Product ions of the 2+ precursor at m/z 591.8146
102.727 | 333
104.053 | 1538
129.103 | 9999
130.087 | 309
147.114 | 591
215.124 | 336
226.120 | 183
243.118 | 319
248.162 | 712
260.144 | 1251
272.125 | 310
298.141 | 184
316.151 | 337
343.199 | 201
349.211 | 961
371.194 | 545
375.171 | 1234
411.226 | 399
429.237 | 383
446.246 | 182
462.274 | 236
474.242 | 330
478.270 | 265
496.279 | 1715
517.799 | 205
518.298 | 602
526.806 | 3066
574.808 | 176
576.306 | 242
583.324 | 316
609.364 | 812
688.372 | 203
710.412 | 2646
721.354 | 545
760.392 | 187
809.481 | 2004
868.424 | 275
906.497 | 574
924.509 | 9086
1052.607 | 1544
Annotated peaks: 129.103 is y1-H2O, 130.087 is y1-NH3, 147.114 is y1, 462.274 is b4, 688.372 is b6-H2O, 721.354 is y7, 868.424 is y8
Sequence: VSKFPFSAN[Deamidated]GK
Posterior probability: 30%
Lower-ranked matches: none close

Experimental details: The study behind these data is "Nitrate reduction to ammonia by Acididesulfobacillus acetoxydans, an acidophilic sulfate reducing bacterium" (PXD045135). Organism(s): Acididesulfobacillus acetoxydans. The sample: strain: DSM 29876; material: cells; medium: anoxic basal medium with glycerol and yeast extract; time: mid-exponential phase; treatment: nitrate as electron acceptor (20 mM nitrate). The peptides come from proteins digested with trypsin. MS/MS on Orbitrap Exploris 480, fragmentation by HCD.